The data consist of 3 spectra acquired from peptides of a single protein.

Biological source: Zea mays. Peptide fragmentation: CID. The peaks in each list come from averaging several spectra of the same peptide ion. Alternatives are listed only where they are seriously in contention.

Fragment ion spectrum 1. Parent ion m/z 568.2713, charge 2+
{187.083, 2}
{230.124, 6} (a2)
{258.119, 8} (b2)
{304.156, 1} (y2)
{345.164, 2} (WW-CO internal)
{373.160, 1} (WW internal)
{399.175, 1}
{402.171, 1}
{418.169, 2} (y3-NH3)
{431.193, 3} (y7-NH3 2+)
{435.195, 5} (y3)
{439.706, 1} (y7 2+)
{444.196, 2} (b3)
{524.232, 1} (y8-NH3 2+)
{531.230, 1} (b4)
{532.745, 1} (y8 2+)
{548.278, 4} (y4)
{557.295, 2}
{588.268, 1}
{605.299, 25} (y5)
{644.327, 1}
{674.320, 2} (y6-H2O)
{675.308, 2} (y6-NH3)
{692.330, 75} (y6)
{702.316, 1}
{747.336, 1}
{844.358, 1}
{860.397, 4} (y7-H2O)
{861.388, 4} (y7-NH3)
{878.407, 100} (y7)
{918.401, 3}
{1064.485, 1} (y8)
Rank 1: AWWSGLMER
Estimated confidence: almost certain

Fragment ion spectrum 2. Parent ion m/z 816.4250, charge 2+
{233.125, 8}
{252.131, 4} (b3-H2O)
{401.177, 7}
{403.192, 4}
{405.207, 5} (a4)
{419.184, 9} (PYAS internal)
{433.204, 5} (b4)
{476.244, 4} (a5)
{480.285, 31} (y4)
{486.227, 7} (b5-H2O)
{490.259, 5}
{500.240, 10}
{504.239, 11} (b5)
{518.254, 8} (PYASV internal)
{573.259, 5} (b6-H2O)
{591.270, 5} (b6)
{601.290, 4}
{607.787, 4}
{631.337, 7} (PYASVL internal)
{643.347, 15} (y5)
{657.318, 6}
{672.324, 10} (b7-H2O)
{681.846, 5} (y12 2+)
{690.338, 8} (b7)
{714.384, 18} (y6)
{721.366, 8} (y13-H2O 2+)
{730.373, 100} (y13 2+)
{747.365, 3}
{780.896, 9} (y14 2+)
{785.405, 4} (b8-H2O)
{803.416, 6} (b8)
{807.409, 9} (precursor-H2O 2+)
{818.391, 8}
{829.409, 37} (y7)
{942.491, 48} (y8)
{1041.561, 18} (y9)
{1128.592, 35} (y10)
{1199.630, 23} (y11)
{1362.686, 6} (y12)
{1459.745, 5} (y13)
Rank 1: ATPYASVLDAYPHVK
Estimated confidence: almost certain

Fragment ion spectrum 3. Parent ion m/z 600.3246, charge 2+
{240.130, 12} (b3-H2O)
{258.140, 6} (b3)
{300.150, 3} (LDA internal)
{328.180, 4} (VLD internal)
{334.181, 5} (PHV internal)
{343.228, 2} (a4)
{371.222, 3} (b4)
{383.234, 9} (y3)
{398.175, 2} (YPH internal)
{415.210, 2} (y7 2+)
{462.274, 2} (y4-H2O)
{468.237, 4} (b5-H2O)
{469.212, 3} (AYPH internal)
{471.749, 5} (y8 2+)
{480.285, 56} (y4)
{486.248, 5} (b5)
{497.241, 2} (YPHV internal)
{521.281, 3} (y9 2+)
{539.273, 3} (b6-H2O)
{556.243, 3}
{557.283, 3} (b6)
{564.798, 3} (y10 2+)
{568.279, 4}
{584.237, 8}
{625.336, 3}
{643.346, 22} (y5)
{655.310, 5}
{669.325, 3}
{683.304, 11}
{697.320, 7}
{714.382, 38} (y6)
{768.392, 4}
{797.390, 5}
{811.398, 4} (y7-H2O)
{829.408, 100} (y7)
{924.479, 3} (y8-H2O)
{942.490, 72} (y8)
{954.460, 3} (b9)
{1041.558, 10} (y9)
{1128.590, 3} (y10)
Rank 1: ASVLDAYPHVK
Estimated confidence: almost certain

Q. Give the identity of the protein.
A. Glutathione S-transferase 1 (GST1, P12653).

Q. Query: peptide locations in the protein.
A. ATPYASVLDAYPHVK (177-191), ASVLDAYPHVK (181-191), AWWSGLMER (192-200).

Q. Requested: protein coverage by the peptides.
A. Residues covered: 24; residues in the protein: 214; coverage: 11%.